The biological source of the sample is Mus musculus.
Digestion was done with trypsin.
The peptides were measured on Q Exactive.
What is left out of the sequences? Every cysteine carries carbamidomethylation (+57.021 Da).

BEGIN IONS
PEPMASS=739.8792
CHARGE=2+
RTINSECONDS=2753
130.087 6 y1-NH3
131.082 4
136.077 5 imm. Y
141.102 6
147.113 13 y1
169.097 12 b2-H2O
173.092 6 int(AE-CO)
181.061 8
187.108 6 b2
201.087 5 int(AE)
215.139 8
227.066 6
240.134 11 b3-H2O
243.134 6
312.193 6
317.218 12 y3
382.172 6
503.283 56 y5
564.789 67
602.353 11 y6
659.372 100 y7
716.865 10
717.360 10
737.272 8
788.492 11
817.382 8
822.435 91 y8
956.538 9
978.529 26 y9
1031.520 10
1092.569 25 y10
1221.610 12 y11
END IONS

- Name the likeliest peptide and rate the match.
  VSAENK(+27.99)YGVGEGLK
Certainty: 0.90

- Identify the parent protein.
  Titin (Ttn, A2ASS6), residues 21939 to 21952.